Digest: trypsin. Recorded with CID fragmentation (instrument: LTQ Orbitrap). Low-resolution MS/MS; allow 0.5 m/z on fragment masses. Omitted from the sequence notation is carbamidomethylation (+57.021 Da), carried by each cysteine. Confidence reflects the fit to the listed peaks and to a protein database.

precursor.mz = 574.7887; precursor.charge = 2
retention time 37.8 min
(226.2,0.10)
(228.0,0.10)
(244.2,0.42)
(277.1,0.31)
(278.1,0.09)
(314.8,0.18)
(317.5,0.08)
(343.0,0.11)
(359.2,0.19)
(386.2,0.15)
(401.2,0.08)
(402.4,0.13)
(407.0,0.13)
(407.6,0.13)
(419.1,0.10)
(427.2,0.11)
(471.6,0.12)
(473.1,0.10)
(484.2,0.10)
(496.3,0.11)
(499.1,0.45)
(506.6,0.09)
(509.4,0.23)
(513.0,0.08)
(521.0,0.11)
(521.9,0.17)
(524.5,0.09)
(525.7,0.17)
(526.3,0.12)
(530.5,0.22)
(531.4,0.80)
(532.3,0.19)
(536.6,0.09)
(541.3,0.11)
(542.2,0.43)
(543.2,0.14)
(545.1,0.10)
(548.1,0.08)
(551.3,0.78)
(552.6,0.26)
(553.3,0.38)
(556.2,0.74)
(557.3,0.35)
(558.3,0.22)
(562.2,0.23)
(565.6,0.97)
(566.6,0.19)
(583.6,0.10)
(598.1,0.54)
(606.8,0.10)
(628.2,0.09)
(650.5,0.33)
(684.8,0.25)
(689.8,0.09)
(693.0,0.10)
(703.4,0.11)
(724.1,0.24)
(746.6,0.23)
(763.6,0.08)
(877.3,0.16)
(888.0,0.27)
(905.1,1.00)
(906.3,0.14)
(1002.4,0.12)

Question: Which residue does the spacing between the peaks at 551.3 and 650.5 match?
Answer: A difference of 99.2 is observed; it matches valine (V), residue mass 99.1.

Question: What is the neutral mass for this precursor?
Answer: (m/z − 1.00728) × 2 = 1147.563 Da.

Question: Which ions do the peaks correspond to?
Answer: 244.2: y(2), 386.2: b(4), 496.3: y(9)(2+), 499.1: b(5), 551.3: y(5), 565.6: precursor-18(2+), 598.1: b(6), 650.5: y(6), 763.6: y(7), 877.3: y(8), 1002.4: b(10)

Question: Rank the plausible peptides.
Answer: (+43.01)-GGNNLVSGYPK
How sure: probable

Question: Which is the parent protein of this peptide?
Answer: Hemopexin (Hpx, Q91X72), residues 331 to 341.

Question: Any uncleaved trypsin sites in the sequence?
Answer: No, none.

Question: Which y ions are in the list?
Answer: y2, y5, y6, y7, y8 and y9.

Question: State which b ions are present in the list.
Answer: b4, b5, b6 and b10.